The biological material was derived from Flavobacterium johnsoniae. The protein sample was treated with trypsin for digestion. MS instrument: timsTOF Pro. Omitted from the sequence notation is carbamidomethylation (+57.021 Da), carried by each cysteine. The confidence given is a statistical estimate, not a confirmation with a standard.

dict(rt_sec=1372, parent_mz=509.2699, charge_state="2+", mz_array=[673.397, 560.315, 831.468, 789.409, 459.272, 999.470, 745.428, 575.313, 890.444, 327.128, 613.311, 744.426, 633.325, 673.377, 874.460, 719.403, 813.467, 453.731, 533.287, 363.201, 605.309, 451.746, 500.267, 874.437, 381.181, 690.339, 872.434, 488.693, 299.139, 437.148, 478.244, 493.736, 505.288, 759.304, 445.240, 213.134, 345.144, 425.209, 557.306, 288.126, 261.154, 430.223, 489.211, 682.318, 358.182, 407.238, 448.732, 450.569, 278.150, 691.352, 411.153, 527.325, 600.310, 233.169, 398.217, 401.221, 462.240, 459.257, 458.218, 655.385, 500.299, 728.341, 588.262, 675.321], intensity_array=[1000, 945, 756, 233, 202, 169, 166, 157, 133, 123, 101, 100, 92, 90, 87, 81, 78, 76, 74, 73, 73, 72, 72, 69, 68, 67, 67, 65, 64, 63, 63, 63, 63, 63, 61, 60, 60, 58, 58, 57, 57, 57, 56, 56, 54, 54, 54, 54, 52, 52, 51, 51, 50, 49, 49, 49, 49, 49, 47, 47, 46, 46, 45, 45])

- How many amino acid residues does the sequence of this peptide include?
  The peptide has 10 residues.

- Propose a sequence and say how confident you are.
  GESALTNAVR
How sure: high
Other contenders: none

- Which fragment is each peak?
  - y4, 459.27
- y5, 560.32
- y6, 673.40
- y7, 744.43
- y8, 831.47
- b4, 345.14
- b5, 458.22
- y6-H2O, 655.39
- y8-H2O, 813.47
- y8-H2O(2+), 407.24
- b4-H2O, 327.13
- precursor-H2O(2+), 500.27

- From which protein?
  Uncharacterized protein (BKM63_19670, A0A1J7C3A5), residues 327 to 336.

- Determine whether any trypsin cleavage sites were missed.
  None.

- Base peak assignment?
  m/z 673.397 is identified as y6, representing the last 6 residues (LTNAVR), charge 1+.

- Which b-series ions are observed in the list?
  b4 and b5.